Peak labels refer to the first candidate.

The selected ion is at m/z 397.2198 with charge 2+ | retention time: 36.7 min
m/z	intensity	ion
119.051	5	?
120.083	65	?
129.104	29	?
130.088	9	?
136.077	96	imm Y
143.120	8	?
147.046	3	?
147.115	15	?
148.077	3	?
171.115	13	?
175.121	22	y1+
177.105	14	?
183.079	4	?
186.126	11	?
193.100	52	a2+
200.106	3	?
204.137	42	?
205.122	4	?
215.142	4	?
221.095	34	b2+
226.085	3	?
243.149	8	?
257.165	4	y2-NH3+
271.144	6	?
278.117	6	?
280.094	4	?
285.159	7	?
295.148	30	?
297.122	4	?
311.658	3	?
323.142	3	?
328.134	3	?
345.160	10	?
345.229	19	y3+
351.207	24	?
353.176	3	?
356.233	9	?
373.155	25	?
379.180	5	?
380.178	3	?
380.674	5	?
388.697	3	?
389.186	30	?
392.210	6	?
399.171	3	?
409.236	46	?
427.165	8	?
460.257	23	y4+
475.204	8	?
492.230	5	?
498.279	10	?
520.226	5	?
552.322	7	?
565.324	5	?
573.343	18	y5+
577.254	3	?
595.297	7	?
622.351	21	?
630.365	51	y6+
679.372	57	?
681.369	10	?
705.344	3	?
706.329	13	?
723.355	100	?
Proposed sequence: YGLDAVR
Probability correct: 98%
Modified residues: none
Chemical formula: C35H56N10O11
Theoretical neutral mass: 792.4130 Da
Mass error: +15.2 ppm
Explained intensity: 30%
Backbone bonds with an ion: 5 of 6
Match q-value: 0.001
Measured neutral mass: 792.425 Da
Stretches of unproven order: A5-V6

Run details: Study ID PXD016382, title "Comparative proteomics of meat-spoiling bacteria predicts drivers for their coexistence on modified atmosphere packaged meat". Recorded for this sample: material: bacterial cells; medium: meat simulation medium; time: exponential growth phase. Peptides were generated by digestion with trypsin. Mass spectrometer: Q Exactive HF-X. Fragmentation method: HCD.